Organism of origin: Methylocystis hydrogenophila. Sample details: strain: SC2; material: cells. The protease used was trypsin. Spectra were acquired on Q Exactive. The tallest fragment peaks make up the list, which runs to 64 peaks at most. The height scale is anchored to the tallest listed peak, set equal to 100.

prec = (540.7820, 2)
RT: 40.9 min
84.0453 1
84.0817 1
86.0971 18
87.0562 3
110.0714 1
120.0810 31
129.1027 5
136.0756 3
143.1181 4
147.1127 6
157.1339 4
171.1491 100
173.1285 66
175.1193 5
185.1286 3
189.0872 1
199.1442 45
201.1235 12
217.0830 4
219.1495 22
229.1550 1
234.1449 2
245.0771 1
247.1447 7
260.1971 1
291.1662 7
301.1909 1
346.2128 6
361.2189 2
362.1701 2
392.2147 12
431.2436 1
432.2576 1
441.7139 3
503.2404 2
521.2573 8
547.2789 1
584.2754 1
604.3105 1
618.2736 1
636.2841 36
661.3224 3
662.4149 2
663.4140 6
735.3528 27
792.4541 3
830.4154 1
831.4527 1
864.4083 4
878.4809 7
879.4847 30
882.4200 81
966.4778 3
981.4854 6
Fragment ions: y1 +K at 147.11 | y2 +S at 234.14 | y3 +G at 291.17 | y4 +T at 392.21 | y5 +E at 521.26 | y6 +D at 636.28 | y7 +V at 735.35 | y8 +F at 882.42 | y8++ at 441.71 | y9 +V at 981.49 | b2 +VV at 199.14 | b3 +F at 346.21 | y1-H2O at 129.10 | y6-H2O at 618.27 | y8-H2O at 864.41 | a2 at 171.15 | int(DE-CO) at 217.08 | int(VF-CO) at 219.15 | int(DE) at 245.08 | int(VF) at 247.14 | int(FVD) at 362.17 | Imm-E-H2O at 84.05 | Imm-K-NH3 at 84.08 | Imm-F at 120.08
Assignment: VVFVDETGSK (confident, 99%)
Formula: C48H77N11O17
Theoretical neutral mass: 1079.5499 Da
Intensity explained: 69%
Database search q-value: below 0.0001
Neutral mass: 1079.549 Da
Stretches of unproven order: none